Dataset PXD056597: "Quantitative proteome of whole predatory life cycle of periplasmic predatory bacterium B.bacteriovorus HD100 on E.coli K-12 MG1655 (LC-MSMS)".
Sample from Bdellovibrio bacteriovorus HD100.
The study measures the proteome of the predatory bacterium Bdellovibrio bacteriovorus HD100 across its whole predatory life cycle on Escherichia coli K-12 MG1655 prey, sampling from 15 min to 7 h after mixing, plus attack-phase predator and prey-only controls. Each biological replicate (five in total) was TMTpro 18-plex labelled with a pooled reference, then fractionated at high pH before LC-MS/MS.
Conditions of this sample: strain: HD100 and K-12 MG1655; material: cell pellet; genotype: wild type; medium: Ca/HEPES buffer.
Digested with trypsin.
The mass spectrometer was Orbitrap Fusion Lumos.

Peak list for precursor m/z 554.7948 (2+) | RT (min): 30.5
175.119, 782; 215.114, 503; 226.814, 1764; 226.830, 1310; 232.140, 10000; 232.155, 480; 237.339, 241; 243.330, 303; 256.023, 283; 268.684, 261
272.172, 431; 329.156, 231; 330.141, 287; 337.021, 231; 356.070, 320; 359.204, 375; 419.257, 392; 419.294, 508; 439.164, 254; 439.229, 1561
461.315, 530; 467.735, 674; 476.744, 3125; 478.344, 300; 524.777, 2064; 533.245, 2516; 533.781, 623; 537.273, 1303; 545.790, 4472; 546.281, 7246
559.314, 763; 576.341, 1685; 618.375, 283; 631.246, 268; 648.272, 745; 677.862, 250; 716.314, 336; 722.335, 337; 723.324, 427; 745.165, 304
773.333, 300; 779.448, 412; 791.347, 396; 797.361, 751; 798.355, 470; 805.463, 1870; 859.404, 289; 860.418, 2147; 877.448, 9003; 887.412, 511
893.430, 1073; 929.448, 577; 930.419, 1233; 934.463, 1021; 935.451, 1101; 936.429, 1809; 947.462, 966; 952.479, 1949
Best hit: no reliable match